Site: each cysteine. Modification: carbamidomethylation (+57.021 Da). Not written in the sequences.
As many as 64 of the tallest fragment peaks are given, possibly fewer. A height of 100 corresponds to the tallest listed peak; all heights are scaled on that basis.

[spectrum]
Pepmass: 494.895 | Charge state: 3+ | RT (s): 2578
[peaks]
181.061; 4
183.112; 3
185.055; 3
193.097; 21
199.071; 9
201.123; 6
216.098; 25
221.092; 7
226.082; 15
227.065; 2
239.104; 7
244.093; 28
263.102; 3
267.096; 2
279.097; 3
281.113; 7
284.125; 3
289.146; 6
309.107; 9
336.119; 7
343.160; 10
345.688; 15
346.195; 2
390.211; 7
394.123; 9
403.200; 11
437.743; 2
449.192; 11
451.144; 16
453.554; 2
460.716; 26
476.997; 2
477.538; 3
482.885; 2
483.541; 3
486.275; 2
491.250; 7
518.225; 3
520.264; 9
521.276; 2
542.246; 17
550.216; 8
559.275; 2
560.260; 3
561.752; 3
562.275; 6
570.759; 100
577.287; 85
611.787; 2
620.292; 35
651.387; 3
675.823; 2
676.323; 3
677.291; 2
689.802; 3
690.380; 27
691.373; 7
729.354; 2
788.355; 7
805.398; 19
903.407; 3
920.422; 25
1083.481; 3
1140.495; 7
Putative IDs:
#1 NEVGYDDIGGCRK (confidence 0.99)
Monoisotopic mass: 1481.6569 Da; Intensity explained: 74%; Bond coverage: 8 of 12; Taxon: Homo sapiens; Precursor neutral mass: 1481.663 Da
Annotated peaks:
y10²⁺	570.759
y5	577.287
y11²⁺	620.292
b2	244.093
y8²⁺	460.716
a2	216.098
y8	920.422
internal GY-CO	193.097
y7	805.398
y9²⁺	542.246
internal GYDD	451.144
b2-H2O	226.082
y6²⁺	345.688
y7²⁺	403.200
b3	343.160
y4	520.264
internal YDD	394.123
internal GY	221.092
y10	1140.495
internal GYD	336.119
y5²⁺	289.146
y8-NH3	903.407
internal YD	279.097
y5-NH3	560.260
y10-H2O²⁺	561.752
y9	1083.481
b2-NH3	227.065

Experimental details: The sample under study is from Homo sapiens. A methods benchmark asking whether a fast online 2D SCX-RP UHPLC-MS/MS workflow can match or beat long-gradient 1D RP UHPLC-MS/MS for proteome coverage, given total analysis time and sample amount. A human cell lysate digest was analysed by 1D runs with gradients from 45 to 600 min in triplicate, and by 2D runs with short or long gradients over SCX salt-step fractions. Recorded for this sample: run type: fraction series; material: cell lysate tryptic digest; method: 2D SCX-RP UHPLC-MS/MS, long gradients; fraction: SCX 50 mM salt step. Fragmented using HCD.